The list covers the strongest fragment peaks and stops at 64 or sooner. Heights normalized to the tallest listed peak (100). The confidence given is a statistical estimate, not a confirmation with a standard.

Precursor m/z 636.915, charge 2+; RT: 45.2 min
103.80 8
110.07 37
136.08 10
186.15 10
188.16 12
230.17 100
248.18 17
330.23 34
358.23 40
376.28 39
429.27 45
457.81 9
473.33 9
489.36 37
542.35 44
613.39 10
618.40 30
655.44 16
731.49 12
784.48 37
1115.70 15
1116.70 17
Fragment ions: intact tag at 230.17, a1+ at 330.23, b1+ at 358.23, y1+ at 376.28, b2+ at 429.27, y2+ at 489.36, b3+ at 542.35, y3+ at 618.40, b4+ at 655.44, y4+ at 731.49, b5+ at 784.48
Leading candidate: [+229.1629]-QALLEIK[+229.1629], very strong, 99%
PTMs: a TMT 6/10/11-plex tag on the N-terminus and a TMT 6/10/11-plex tag on K7; Bond coverage: 6 of 6; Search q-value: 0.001; Source protein: Dimethylglycine dehydrogenase, mitochondrial (dmgdh, A0AC58IBU5); Residues: 756-762; Organism: Danio rerio; Observed mass: 1271.815 Da; Order taken from the database: none

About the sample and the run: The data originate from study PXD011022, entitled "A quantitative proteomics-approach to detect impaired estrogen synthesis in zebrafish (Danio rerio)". The sample analysed here came from Danio rerio. Experimental condition: material: liver; time: 21 days exposure. Protein cleavage by trypsin. MS/MS acquired on Q Exactive.